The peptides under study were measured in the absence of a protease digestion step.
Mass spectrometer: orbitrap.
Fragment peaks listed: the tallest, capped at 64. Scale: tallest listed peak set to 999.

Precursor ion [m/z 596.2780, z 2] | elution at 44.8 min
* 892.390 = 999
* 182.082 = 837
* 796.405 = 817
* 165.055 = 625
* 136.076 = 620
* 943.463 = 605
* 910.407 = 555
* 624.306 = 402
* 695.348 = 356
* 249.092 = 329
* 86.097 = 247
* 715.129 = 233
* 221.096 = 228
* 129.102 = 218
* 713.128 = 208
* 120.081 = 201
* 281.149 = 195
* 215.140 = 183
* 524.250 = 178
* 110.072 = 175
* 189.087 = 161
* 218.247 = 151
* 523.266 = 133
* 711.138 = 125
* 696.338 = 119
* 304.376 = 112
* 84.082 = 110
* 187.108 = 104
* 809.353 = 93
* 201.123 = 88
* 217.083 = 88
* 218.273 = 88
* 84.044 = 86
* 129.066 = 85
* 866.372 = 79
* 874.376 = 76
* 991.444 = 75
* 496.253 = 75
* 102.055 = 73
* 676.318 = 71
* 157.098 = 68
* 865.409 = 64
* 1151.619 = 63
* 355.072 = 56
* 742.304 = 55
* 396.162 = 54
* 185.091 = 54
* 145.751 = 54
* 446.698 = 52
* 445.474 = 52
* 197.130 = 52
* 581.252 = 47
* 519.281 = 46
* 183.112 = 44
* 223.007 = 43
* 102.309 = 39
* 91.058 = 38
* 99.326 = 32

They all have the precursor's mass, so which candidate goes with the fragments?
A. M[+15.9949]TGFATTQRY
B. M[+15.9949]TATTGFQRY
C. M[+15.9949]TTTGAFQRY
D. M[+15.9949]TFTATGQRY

D: M[+15.9949]TFTATGQRY.

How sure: 99%
Matched peaks: y1 (182.082); y7 (796.405); Imm-Y (136.076); y8 (943.463); y5 (624.306); y6 (695.348); b2 (249.092); a2 (221.096); Imm-F (120.081); y4 (523.266); Imm-Q-NH3 (84.044); b3 (396.162)